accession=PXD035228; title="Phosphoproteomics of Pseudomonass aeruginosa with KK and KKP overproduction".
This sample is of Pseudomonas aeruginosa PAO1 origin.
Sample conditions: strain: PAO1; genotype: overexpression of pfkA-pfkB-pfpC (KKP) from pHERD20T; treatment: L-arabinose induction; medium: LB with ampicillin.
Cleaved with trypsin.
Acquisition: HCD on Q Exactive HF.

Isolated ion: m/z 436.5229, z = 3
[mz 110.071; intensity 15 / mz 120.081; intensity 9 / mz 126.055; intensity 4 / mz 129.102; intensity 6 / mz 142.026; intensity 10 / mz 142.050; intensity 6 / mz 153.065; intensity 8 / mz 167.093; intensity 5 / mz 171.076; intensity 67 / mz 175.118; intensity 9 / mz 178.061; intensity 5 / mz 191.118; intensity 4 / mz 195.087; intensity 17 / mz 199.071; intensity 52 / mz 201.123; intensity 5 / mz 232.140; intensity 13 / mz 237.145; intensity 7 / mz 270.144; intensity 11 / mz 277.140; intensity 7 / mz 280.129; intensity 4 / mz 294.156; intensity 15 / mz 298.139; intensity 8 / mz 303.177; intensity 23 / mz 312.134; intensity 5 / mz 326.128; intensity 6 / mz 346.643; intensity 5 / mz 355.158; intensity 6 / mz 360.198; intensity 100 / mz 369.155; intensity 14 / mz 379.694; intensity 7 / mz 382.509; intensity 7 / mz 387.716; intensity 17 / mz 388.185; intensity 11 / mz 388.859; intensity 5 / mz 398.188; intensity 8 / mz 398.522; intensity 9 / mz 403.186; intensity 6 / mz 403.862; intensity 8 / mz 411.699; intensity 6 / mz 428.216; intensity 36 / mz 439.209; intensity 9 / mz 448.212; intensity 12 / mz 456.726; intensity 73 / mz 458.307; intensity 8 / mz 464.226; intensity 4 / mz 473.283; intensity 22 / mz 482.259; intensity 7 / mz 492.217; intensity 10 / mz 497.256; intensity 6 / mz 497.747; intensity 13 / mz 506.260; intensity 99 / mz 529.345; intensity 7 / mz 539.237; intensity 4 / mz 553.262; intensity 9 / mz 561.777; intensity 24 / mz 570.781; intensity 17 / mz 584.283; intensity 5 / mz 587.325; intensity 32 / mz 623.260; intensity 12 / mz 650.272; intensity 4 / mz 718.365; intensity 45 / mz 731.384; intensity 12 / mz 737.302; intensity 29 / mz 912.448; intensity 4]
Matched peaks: 360.198 [y4], 506.260 [y10^2+], 456.726 [y9^2+], 199.071 [b2-H3PO4], 718.365 [y7], 428.216 [y8^2+], 587.325 [y6], 737.302 [b7-H3PO4], 561.777 [y11-H2O^2+], 303.177 [y3], 473.283 [y5], 570.781 [y11^2+], 195.087 [int. GH], 110.071 [immonium H], 294.156 [int. VGH], 369.155 [b7-H3PO4^2+], 497.747 [y10-NH3^2+], 232.140 [y2], 623.260 [b6-H3PO4], 448.212 [y9-NH3^2+], 492.217 [b5-H3PO4], 175.118 [y1], 403.862 [precursor-H3PO4^3+], 298.139 [b3-H3PO4], 237.145 [y5^2+], 355.158 [b4-H3PO4], 326.128 [int. GHM], 312.134 [b6-H3PO4^2+], 167.093 [int. GH-CO], 912.448 [y9]
Best match: S[Phospho]EVGHMNLGAGR (firm)
Modifications: phosphorylation on S1 | Calculated monoisotopic mass: 1306.5489 Da | Mass error: -1.6 ppm | Intensity explained: 71% | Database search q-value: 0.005 | Species: Pseudomonas aeruginosa | Residues the ladder does not order: none